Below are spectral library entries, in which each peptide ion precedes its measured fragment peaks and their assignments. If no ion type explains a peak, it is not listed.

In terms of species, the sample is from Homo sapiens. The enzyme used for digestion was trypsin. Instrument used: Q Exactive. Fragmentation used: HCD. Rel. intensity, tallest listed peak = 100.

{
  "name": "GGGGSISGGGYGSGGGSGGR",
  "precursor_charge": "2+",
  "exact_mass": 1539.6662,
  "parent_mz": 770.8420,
  "ions": [[144.077, 8, "a3"], [145.062, 6, "GS internal"], [172.072, 37, "b3"], [175.119, 9, "y1"], [202.083, 3, "GGS internal"], [229.093, 20, "b4"], [288.130, 10, "a5"], [289.163, 7, "y3"], [298.115, 75, "b5-H2O"], [316.125, 48, "b5"], [345.177, 3, "GSIS internal"], [411.199, 15, "b6-H2O"], [433.215, 3, "y5"], [516.240, 7, "b7"], [547.256, 10, "y7"], [634.290, 11, "y8"], [691.311, 31, "y9"], [854.367, 11, "y10"], [911.397, 13, "y11"], [968.421, 19, "y12"], [1025.439, 55, "y13"], [1094.450, 3, "y14-H2O"], [1112.473, 100, "y14"]]
}
Confidence: almost certain, 99%

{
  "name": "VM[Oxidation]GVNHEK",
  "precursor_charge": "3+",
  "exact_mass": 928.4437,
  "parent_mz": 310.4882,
  "ions": [[102.055, 12, "immonium E"], [110.071, 39, "immonium H"], [129.102, 100, "y1-H2O"], [130.086, 37, "y1-NH3"], [147.113, 54, "y1"], [183.113, 10, "b2-CH4SO"], [207.112, 10, "y3^2"], [219.112, 12, "a2"], [247.108, 12, "b2"], [258.145, 19, "y2-H2O"], [527.257, 13, "y4"]]
}
Confidence: almost certain, 98%

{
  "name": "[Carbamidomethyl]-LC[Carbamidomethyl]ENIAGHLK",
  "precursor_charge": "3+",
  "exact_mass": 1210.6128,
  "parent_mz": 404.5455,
  "ions": [[102.055, 8, "immonium E"], [110.071, 28, "immonium H"], [129.102, 48, "y1-H2O"], [130.086, 10, "y1-NH3"], [133.043, 12, "immonium C(cam)"], [143.118, 100, "a1"], [147.113, 18, "y1"], [195.088, 27, "GH internal"], [251.151, 7, "HL internal"], [260.197, 14, "y2"], [262.084, 7, "C[Carbamidomethyl]E-CO internal"], [266.125, 32, "AGH internal"], [290.080, 9, "C[Carbamidomethyl]E internal"], [303.149, 8, "a2"], [308.172, 12, "GHL internal"], [331.144, 20, "b2"], [379.208, 10, "IAGH internal"], [397.259, 6, "y3"], [454.277, 33, "y4"], [460.187, 9, "b3"], [525.315, 39, "y5"], [546.235, 5, "a4"], [574.230, 19, "b4"]]
}
Confidence: highly likely, 90%